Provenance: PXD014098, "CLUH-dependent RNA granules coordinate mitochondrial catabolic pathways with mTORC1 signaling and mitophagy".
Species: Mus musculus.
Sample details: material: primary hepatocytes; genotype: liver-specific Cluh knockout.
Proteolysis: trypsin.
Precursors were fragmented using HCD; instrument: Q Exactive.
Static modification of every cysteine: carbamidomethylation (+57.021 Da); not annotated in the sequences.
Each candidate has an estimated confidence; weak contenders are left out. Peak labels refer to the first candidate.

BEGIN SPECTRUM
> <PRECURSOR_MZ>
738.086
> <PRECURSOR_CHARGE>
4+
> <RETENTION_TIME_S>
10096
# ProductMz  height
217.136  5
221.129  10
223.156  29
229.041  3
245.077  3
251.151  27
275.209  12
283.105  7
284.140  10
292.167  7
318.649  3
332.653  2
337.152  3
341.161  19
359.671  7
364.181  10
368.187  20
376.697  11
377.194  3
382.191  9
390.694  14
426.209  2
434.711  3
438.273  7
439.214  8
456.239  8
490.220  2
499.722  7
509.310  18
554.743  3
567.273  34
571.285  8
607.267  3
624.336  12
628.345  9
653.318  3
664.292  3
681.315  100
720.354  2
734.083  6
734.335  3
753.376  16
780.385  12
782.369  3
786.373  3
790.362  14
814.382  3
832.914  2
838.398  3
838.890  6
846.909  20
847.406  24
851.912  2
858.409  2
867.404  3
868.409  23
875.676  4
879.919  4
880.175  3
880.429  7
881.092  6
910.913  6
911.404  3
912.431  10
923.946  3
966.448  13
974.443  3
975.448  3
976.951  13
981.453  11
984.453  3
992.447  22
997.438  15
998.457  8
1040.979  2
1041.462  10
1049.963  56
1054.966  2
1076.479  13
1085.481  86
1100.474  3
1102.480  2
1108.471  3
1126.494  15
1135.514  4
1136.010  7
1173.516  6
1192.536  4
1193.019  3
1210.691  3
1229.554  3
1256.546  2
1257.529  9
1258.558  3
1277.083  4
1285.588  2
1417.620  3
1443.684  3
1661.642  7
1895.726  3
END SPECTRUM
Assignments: a2 = 223.156, int ED = 245.077, b2 = 251.151, y2 = 275.209, b5 2+ = 284.140, int YK = 292.167, b6-NH3 2+ = 332.653, b6 2+ = 341.161, b3-H2O = 364.181, y6-H2O 2+ = 368.187, y6 2+ = 377.194, b3 = 382.191, b7 2+ = 390.694, b8 2+ = 426.209, y7 2+ = 434.711, y3 = 438.273, b4 = 439.214, y8-H2O 2+ = 490.220, y4 = 509.310, y9-H2O 2+ = 554.743, b5 = 567.273, y5 = 624.336, a6 = 653.318, b6-NH3 = 664.292, b6 = 681.315, y6 = 753.376, b7 = 780.385, b13 2+ = 790.362, b14-NH3 2+ = 838.398, b14 2+ = 846.909, b14 2+ 13C = 847.406, y7 = 868.409, y14 2+ = 910.913, b15 2+ = 912.431, b9 = 966.448, b16 2+ = 976.951, y15 2+ = 992.447, b17 2+ = 1041.462, y16 2+ = 1049.963, y17-H2O 2+ = 1076.479, y17 2+ = 1085.481, y9-H2O = 1108.471, y9 = 1126.494, b21 2+ = 1256.546, y10 = 1257.529
Interpretation: HIMGQNVADYMRYLMEEDEDAYKK
Confidence in the match: firm
Other contenders: none
Modifications: none | Monoisotopic mass: 2948.3143 Da | Matched intensity: 74% | Cleavages seen: 19 of 23 | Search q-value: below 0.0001